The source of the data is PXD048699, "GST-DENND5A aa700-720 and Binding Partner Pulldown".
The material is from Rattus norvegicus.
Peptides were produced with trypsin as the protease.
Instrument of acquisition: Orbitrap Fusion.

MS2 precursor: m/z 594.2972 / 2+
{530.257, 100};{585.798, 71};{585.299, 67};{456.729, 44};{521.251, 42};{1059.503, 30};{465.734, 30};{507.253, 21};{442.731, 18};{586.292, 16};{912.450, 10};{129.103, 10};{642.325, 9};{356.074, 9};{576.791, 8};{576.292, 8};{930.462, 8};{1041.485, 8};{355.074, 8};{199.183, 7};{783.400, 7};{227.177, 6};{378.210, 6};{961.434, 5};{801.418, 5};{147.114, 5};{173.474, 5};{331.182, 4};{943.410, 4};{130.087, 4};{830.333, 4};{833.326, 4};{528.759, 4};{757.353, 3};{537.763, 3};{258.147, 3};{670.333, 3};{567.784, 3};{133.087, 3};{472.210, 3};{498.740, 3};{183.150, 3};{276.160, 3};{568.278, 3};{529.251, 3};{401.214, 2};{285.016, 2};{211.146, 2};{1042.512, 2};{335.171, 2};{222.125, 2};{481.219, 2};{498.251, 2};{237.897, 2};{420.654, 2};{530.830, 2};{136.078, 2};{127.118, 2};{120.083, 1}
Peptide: LLLEYLEEK with a calcium ion in place of two protons (+37.947 Da) (unlocalised), 0.90
Precursor neutral mass: 1186.580 Da
Peak identities: prec-17^2+ = 585.798, prec-18^2+ = 585.299, b(4) = 507.253, b(7) = 912.450, y(1)-18 = 129.103, b(8) = 1041.485, a(2) = 199.183, b(6) = 783.400, b(2) = 227.177, y(7) = 961.434, y(1) = 147.114, y(7)-18 = 943.410, y(1)-17 = 130.087, y(6)-18 = 830.333, y(8)-18^2+ = 528.759, y(8)^2+ = 537.763, y(2)-18 = 258.147, y(7)-18^2+ = 472.210, y(2) = 276.160, y(8)-17^2+ = 529.251, y(7)^2+ = 481.219, imm. Y = 136.078